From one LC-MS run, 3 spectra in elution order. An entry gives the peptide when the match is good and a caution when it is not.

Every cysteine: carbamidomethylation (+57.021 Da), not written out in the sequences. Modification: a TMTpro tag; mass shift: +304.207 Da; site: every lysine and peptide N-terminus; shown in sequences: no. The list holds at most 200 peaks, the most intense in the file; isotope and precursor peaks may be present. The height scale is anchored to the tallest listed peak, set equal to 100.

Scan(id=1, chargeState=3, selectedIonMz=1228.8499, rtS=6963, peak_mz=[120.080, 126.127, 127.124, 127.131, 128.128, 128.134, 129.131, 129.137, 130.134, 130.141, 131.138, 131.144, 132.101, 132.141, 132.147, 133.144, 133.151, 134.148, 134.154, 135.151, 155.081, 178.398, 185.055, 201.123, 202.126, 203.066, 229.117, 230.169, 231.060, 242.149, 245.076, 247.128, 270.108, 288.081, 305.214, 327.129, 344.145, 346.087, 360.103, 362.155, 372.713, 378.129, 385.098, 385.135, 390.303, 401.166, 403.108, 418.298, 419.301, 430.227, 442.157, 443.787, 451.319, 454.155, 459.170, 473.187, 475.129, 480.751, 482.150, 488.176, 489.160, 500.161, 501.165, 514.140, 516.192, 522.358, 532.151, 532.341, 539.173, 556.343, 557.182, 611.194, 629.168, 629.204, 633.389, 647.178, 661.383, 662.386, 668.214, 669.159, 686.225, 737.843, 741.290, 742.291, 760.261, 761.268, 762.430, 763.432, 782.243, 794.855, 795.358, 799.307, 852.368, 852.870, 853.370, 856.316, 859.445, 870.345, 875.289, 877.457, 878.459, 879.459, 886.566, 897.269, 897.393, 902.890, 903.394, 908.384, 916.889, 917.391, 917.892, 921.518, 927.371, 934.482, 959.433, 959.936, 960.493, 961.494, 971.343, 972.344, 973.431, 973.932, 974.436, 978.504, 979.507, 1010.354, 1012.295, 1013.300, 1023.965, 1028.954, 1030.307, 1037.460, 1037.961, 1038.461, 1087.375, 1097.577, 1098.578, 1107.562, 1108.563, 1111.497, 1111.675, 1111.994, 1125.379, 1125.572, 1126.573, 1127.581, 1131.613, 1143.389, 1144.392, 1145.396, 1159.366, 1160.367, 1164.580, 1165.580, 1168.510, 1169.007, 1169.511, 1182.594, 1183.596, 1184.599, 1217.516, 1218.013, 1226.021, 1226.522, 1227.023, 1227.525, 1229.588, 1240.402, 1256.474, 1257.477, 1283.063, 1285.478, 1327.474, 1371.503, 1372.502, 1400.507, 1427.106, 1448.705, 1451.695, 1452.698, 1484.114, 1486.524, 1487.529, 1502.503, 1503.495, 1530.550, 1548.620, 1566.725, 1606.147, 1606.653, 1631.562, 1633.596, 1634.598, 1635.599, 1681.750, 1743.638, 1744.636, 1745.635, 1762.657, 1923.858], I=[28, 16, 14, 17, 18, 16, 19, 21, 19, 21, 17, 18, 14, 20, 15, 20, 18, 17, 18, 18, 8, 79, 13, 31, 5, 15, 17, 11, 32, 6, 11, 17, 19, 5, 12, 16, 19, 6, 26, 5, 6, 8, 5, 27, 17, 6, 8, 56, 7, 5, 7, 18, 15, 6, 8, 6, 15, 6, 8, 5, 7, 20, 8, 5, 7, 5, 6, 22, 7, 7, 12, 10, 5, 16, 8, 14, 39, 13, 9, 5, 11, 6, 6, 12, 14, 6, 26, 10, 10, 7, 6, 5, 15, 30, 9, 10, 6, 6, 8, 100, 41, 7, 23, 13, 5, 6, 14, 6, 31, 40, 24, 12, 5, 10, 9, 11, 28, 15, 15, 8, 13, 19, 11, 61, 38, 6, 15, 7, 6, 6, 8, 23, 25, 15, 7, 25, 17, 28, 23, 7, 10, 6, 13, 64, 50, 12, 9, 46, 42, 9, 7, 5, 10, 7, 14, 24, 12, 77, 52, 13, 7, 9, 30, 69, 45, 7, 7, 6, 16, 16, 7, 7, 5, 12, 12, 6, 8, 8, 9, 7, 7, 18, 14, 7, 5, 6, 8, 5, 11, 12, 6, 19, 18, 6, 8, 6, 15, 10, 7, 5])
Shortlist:
#1 INETDTFGPGDDDEIQFDDIGDDDEDIDDI with a sodium ion in place of a proton (+21.982 Da); the site is not settled - 0.90
Labelled peaks: 247.128 [y_2+], 362.155 [y_3+], 741.290 [y_6+], 856.316 [y_7+], 971.343 [y_8+], 1143.389 [y_10+], 1256.474 [y_11+], 1371.503 [y_12+], 1486.524 [y_13+], 1633.596 [y_14+], 418.298 [b_1+], 532.341 [b_2+], 661.383 [b_3+], 762.430 [b_4+], 877.457 [b_5+], 978.504 [b_6+], 1125.572 [b_7+], 1182.594 [b_8+], 1451.695 [b_11+], 1566.725 [b_12+], 1681.750 [b_13+], 1923.858 [b_15+], 229.117 [y_2-H2O+], 344.145 [y_3-H2O+], 1125.379 [y_10-H2O+], 1743.638 [y_15-H2O+], 1744.636 [y_15-NH3+], 859.445 [b_5-H2O+], 960.493 [b_6-H2O+], 1107.562 [b_7-H2O+], 1164.580 [b_8-H2O+], 390.303 [a_1+], 633.389 [a_3+], 1097.577 [a_7+], 155.081 [int GP], 203.066 [int DD-CO], 231.060 [int DD], 242.149 [int IQ], 245.076 [int DE], 270.108 [int PGD], 288.081 [int GDD], 327.129 [int GPGD], 346.087 [int DDD], 360.103 [int DDE], 378.129 [int FDD], 385.135 [int PGDD], 401.166 [int DDIG], 403.108 [int GDDD], 459.170 [int DIDD], 473.187 [int DDEI], 475.129 [int DDDE], 500.161 [int PGDDD], 629.204 [int PGDDDE], 120.080 [imm. F], 305.214 [tag ion], 126.127 [reporter ion], 127.124 [reporter ion], 127.131 [reporter ion], 128.128 [reporter ion], 128.134 [reporter ion], 129.131 [reporter ion], 129.137 [reporter ion], 130.134 [reporter ion], 130.141 [reporter ion], 131.138 [reporter ion], 131.144 [reporter ion], 132.141 [reporter ion], 132.147 [reporter ion], 133.144 [reporter ion], 133.151 [reporter ion], 134.148 [reporter ion], 134.154 [reporter ion], 135.151 [reporter ion], 419.301 [b_1+ 13C], 501.165 [int PGDDD 13C], 662.386 [b_3+ 13C], 763.432 [b_4+ 13C], 878.459 [b_5+ 13C], 879.459 [b_5+ 13C2], 961.494 [b_6-H2O+ 13C], 972.344 [y_8+ 13C], 979.507 [b_6+ 13C], 1098.578 [a_7+ 13C], 1108.563 [b_7-H2O+ 13C], 1126.573 [b_7+ 13C], 1127.581 [b_7+ 13C2], 1144.392 [y_10+ 13C], 1145.396 [y_10+ 13C2], 1165.580 [b_8-H2O+ 13C], 1183.596 [b_8+ 13C], 1184.599 [b_8+ 13C2], 1257.477 [y_11+ 13C], 1372.502 [y_12+ 13C], 1452.698 [b_11+ 13C], 1487.529 [y_13+ 13C], 1634.598 [y_14+ 13C], 1635.599 [y_14+ 13C2], 1745.635 [y_15-NH3+ 13C]

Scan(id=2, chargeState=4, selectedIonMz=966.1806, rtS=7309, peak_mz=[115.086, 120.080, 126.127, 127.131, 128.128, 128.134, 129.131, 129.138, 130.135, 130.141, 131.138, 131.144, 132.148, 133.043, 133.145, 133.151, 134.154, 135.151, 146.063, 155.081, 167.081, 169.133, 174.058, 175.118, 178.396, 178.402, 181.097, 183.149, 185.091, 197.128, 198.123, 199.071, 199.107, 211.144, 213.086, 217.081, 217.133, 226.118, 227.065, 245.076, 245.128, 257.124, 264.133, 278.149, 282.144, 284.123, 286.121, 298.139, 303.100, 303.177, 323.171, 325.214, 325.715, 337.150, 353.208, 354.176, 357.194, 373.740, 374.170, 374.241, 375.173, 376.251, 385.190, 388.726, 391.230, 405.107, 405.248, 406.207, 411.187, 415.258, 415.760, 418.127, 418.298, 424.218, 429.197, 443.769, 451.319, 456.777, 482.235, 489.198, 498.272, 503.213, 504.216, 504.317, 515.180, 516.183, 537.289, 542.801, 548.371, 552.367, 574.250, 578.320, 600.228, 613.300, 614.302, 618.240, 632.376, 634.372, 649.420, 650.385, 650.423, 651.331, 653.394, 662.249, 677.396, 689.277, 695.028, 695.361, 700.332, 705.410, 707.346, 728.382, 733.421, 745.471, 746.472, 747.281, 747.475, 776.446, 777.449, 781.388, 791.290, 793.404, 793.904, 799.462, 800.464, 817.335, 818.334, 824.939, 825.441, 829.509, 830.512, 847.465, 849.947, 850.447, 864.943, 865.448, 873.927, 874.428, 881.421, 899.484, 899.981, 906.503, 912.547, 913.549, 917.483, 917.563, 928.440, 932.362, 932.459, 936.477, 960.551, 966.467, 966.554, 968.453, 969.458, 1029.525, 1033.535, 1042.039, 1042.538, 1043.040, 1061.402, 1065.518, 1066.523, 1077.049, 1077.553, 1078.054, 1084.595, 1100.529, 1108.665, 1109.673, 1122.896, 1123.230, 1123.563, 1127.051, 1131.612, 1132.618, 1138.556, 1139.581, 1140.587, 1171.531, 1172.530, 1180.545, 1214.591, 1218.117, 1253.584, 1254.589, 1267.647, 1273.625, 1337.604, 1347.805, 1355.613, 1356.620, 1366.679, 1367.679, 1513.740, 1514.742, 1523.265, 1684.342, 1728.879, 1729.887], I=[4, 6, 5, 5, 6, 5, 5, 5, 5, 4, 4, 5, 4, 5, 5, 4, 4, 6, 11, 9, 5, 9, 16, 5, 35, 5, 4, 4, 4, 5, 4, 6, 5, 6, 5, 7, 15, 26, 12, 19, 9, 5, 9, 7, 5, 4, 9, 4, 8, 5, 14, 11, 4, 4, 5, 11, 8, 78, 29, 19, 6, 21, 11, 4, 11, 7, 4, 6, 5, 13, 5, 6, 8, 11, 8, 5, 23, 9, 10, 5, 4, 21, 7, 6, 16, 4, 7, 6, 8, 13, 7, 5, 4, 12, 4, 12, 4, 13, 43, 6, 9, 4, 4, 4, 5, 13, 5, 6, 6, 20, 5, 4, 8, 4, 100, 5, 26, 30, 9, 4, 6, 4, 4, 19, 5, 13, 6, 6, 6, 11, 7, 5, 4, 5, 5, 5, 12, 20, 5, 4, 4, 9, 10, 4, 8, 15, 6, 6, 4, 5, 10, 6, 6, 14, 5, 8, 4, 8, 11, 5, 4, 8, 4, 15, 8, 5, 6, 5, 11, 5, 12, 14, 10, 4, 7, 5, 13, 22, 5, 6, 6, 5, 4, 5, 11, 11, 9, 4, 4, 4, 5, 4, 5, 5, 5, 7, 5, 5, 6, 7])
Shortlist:
#1 LSEAACEDEDS[+79.9663]ASEGLGELFLDGLSTENPHGAR selected as M+1 - 0.50
#2 LSEAACEDEDSAS[+79.9663]EGLGELFLDGLSTENPHGAR selected as M+1 - 0.40
The doubt is over which residue is modified.
Labelled peaks for the leading candidate: 175.118 [y_1+], 303.177 [y_3+], 537.289 [y_5+], 651.331 [y_6+], 881.421 [y_8+], 968.453 [y_9+], 1138.556 [y_11+], 1253.584 [y_12+], 1366.679 [y_13+], 1513.740 [y_14+], 418.298 [b_1+], 634.372 [b_3+], 705.410 [b_4+], 776.446 [b_5+], 936.477 [b_6+], 1065.518 [b_7+], 1180.545 [b_8+], 1127.051 [y_22-NH3++], 120.080 [imm. F], 133.043 [imm. C(cam)], 126.127 [reporter ion], 127.131 [reporter ion], 128.128 [reporter ion], 128.134 [reporter ion], 129.131 [reporter ion], 129.138 [reporter ion], 130.135 [reporter ion], 130.141 [reporter ion], 131.138 [reporter ion], 131.144 [reporter ion], 132.148 [reporter ion], 133.145 [reporter ion], 133.151 [reporter ion], 134.154 [reporter ion], 135.151 [reporter ion], 777.449 [b_5+ 13C], 969.458 [y_9+ 13C], 1066.523 [b_7+ 13C], 1254.589 [y_12+ 13C], 1367.679 [y_13+ 13C], 1514.742 [y_14+ 13C]

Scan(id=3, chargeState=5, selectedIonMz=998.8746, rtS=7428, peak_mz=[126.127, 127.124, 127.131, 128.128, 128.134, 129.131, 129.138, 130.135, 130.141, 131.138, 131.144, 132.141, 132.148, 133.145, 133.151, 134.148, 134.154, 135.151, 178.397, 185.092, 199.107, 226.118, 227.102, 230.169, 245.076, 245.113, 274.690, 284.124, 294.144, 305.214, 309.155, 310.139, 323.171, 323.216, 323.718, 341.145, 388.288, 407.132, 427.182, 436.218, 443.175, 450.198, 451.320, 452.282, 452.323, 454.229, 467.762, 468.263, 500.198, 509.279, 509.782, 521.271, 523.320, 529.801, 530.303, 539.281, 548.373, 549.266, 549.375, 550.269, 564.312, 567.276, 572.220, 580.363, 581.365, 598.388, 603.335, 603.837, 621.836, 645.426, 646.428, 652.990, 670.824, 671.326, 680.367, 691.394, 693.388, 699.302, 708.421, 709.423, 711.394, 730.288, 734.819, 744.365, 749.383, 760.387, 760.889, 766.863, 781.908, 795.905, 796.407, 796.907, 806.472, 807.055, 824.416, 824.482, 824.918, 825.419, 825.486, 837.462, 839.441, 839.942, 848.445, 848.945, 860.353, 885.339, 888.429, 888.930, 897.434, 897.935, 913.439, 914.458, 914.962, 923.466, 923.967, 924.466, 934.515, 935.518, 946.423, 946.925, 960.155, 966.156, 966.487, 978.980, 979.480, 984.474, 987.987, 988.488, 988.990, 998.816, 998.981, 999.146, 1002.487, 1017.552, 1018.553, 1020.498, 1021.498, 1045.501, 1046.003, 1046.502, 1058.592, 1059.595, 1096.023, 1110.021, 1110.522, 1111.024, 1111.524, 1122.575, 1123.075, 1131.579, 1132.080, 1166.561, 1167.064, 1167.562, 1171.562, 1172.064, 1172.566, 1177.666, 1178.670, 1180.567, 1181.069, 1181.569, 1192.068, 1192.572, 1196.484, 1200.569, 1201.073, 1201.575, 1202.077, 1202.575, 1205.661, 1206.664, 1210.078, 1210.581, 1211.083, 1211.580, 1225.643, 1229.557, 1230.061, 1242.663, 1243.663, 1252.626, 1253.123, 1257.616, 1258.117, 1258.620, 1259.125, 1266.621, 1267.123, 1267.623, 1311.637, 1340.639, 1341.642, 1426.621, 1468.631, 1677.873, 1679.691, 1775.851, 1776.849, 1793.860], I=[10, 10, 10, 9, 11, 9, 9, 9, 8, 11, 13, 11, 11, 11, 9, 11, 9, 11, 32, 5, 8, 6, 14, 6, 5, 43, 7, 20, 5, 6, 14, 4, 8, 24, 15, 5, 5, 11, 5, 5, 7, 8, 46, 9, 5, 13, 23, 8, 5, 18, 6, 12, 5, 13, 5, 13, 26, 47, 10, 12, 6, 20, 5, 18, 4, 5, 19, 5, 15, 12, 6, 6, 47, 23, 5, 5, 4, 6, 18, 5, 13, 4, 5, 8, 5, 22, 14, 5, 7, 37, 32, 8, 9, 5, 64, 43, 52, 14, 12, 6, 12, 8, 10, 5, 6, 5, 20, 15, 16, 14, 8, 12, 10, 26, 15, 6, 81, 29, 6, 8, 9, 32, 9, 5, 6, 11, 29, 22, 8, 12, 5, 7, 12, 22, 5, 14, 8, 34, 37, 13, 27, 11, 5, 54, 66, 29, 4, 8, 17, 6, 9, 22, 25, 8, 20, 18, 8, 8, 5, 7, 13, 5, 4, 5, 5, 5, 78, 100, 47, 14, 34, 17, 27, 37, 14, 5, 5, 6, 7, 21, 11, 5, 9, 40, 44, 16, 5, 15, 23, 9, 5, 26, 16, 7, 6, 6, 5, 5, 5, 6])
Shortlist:
#1 FATSLPHFPGCAGPTEDELSLPEGPSVPS[+79.9663]SSLPQT[+79.9663]PEQEK selected as M+1 - 0.40
#2 FATSLPHFPGCAGPTEDELSLPEGPSVPSS[+79.9663]SLPQT[+79.9663]PEQEK selected as M+1 - 0.40
#3 FATSLPHFPGCAGPTEDELSLPEGPSVPSSS[+79.9663]LPQT[+79.9663]PEQEK selected as M+1 - 0.20
The doubt is over which residue is modified.
Labelled peaks for the leading candidate: 451.320 [y_1+], 580.363 [y_2+], 708.421 [y_3+], 837.462 [y_4+], 934.515 [y_5+], 467.762 [y_5++], 1340.639 [y_8+], 670.824 [y_8++], 946.423 [y_13++], 1229.557 [y_19++], 452.282 [b_1+], 523.320 [b_2+], 711.394 [b_4+], 824.482 [b_5+], 1058.592 [b_7+], 529.801 [b_7++], 1205.661 [b_8+], 603.335 [b_8++], 680.367 [b_10++], 760.387 [b_11++], 795.905 [b_12++], 824.416 [b_13++], 923.466 [b_15++], 987.987 [b_16++], 1045.501 [b_17++], 1110.021 [b_18++], 1166.561 [b_19++], 1210.078 [b_20++], 1266.621 [b_21++], 691.394 [y_3-NH3+], 1017.552 [y_6-H3PO4+], 509.279 [y_6-H3PO4++], 549.266 [y_6-H2O++], 1242.663 [y_8-H3PO4+], 621.836 [y_8-H3PO4++], 1793.860 [y_13-H3PO4+], 897.434 [y_13-H3PO4++], 1180.567 [y_19-H3PO4++], 693.388 [b_4-H2O+], 806.472 [b_5-H2O+], 914.458 [b_15-H2O++], 978.980 [b_16-H2O++], 1201.073 [b_20-H2O++], 1257.616 [b_21-H2O++], 1177.666 [a_8+], 185.092 [int PS], 199.107 [int PT], 226.118 [int PQ], 227.102 [int PE], 245.076 [int ED], 284.124 [int PEG], 407.132 [int PQT[+79.9663]], 443.175 [int PTED], 567.276 [int PEGPSV], 572.220 [int PTEDE], 305.214 [tag ion], 126.127 [reporter ion], 127.124 [reporter ion], 127.131 [reporter ion], 128.128 [reporter ion], 128.134 [reporter ion], 129.131 [reporter ion], 129.138 [reporter ion], 130.135 [reporter ion], 130.141 [reporter ion], 131.138 [reporter ion], 131.144 [reporter ion], 132.141 [reporter ion], 132.148 [reporter ion], 133.145 [reporter ion], 133.151 [reporter ion], 134.148 [reporter ion], 134.154 [reporter ion], 135.151 [reporter ion], 452.323 [y_1+ 13C], 468.263 [y_5++ 13C], 509.782 [y_6-H3PO4++ 13C], 530.303 [b_7++ 13C], 581.365 [y_2+ 13C], 603.837 [b_8++ 13C], 671.326 [y_8++ 13C], 709.423 [y_3+ 13C], 760.889 [b_11++ 13C], 796.407 [b_12++ 13C], 796.907 [b_12++ 13C2], 824.918 [b_13++ 13C], 825.419 [b_13++ 13C2], 825.486 [b_5+ 13C], 897.935 [y_13-H3PO4++ 13C], 914.962 [b_15-H2O++ 13C], 923.967 [b_15++ 13C], 924.466 [b_15++ 13C2], 935.518 [y_5+ 13C], 946.925 [y_13++ 13C], 979.480 [b_16-H2O++ 13C], 988.488 [b_16++ 13C], 988.990 [b_16++ 13C2], 1018.553 [y_6-H3PO4+ 13C], 1046.003 [b_17++ 13C], 1046.502 [b_17++ 13C2], 1059.595 [b_7+ 13C], 1110.522 [b_18++ 13C], 1111.024 [b_18++ 13C2], 1111.524 [b_18++ 13C3], 1167.064 [b_19++ 13C], 1167.562 [b_19++ 13C2], 1178.670 [a_8+ 13C], 1181.069 [y_19-H3PO4++ 13C], 1181.569 [y_19-H3PO4++ 13C2], 1201.575 [b_20-H2O++ 13C], 1202.077 [b_20-H2O++ 13C2], 1202.575 [b_20-H2O++ 13C3], 1206.664 [b_8+ 13C], 1210.581 [b_20++ 13C], 1211.083 [b_20++ 13C2], 1211.580 [b_20++ 13C3], 1230.061 [y_19++ 13C], 1243.663 [y_8-H3PO4+ 13C], 1258.117 [b_21-H2O++ 13C], 1258.620 [b_21-H2O++ 13C2], 1259.125 [b_21-H2O++ 13C3], 1267.123 [b_21++ 13C], 1267.623 [b_21++ 13C2], 1341.642 [y_8+ 13C]

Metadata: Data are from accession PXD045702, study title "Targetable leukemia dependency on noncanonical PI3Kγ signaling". The specimen is from Homo sapiens. The study examines the dependency of acute leukemia cells on noncanonical PI3Kγ signaling, including PAK1 as a substrate, and the effects of the PI3Kγ inhibitor eganelisib. These runs are two injections of one TMTpro-18plex multiplexed phosphopeptide-enriched sample, so the conditions are mixed within each run. Sample conditions: extract: phosphopeptide enrichment (Fe-NTA). Protein digestion was performed with trypsin. Instrument: Orbitrap Fusion Lumos; fragmentation: HCD.